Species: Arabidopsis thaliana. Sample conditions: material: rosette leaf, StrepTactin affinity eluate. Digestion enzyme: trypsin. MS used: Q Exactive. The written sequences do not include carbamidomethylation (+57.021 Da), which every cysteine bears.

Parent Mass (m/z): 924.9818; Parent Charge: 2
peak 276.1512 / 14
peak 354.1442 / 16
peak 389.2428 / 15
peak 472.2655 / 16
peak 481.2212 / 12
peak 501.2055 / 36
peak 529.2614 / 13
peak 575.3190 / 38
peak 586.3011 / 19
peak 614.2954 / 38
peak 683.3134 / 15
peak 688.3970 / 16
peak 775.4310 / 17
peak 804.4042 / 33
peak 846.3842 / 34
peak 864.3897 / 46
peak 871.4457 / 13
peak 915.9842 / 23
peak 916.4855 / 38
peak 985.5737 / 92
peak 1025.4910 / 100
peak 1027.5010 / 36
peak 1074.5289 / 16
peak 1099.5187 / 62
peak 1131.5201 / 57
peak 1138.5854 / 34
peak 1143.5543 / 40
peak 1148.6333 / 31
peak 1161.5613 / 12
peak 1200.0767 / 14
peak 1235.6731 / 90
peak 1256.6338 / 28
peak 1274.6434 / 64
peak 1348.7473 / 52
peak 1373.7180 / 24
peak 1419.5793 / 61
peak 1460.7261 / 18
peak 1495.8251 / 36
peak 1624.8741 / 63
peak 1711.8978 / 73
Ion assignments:
276.1512: y2
354.1442: b3
389.2428: y3
481.2212: b8(2+)
501.2055: b4
575.3190: y4
586.3011: a5
614.2954: b5
683.3134: b6-H2O
688.3970: y5
775.4310: y6
846.3842: b7-H2O
864.3897: b7
915.9842: p-H2O(2+)
916.4855: p-H2O(2+) 13C
985.5737: y8
1074.5289: b9
1143.5543: b10-H2O
1148.6333: y9
1161.5613: b10
1235.6731: y10
1256.6338: b11-H2O
1274.6434: b11
1348.7473: y11
1460.7261: b12
1495.8251: y12
1624.8741: y13
1711.8978: y14
Peptide: HSEFISYPISLWIEK
Confidence: 0.99
Modified residues: none
Molecular formula: C89H129N19O24
Explained intensity: 68%
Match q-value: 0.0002
Order not fixed by the main ion series: E14-K15